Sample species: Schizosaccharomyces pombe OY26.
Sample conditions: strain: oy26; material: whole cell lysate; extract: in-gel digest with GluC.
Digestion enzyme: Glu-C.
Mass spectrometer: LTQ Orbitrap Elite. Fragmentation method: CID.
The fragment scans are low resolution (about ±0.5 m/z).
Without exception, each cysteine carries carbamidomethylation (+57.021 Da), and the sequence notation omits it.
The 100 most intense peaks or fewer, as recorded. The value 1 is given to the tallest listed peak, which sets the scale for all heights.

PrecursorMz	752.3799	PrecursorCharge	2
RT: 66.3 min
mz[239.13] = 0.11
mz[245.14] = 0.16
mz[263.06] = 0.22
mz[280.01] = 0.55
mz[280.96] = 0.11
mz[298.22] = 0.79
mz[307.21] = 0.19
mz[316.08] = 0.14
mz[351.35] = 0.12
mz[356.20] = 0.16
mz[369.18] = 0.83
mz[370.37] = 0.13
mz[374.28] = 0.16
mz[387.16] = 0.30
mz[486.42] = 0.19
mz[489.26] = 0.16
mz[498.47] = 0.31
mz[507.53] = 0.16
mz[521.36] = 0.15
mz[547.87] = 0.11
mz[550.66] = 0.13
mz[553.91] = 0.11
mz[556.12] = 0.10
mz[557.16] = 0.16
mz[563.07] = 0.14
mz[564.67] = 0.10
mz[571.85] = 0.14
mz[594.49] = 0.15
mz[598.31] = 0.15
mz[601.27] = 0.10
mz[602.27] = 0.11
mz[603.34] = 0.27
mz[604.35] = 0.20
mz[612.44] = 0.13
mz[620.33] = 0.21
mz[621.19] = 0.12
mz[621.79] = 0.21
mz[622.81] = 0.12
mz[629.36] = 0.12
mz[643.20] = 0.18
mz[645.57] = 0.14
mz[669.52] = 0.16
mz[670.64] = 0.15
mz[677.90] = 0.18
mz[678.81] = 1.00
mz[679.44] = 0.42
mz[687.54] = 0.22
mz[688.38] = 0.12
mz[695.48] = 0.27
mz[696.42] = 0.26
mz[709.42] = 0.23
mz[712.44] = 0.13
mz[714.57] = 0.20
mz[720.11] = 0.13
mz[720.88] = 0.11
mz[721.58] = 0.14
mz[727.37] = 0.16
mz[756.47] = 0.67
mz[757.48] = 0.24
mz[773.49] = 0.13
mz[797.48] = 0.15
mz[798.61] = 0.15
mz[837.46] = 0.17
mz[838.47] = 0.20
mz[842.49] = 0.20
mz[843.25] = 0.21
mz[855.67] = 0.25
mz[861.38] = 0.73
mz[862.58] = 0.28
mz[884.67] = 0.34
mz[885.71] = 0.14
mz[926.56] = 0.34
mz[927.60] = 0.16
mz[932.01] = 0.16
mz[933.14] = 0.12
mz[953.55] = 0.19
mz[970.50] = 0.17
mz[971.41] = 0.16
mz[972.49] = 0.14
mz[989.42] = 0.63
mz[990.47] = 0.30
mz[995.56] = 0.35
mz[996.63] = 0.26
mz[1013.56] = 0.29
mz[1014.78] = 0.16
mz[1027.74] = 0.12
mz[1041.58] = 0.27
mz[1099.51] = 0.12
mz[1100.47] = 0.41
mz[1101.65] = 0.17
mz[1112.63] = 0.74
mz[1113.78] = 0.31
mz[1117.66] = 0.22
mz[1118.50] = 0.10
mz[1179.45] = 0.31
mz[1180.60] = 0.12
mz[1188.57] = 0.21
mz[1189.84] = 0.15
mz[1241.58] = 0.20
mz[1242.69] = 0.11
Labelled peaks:
263.06,y2
298.22,b3-H2O
316.08,b3
369.18,b4-H2O
370.37,b4-H2O 13C
387.16,b4
602.27,y5-H2O
620.33,y5
678.81,b12++
756.47,b7
757.48,b7 13C
861.38,y7
884.67,b8
885.71,b8 13C
989.42,y8
990.47,y8 13C
995.56,b9-H2O
996.63,b9-H2O 13C
1013.56,b9
1099.51,y9-H2O
1112.63,b10
1113.78,b10 13C
1117.66,y9
1118.50,y9 13C
1188.57,y10
1241.58,b11
1242.69,b11 13C
Putative peptide: (+42.01)-ATTAQKIKEVEDE
Confidence in the match: high, 99%
Mods: acetylation on the N-terminus
Precursor mass error: -0.8 ppm
Explained intensity: 42%
Bonds covered: 10 of 12
Taxon: Schizosaccharomyces pombe
Neutral mass: 1502.745 Da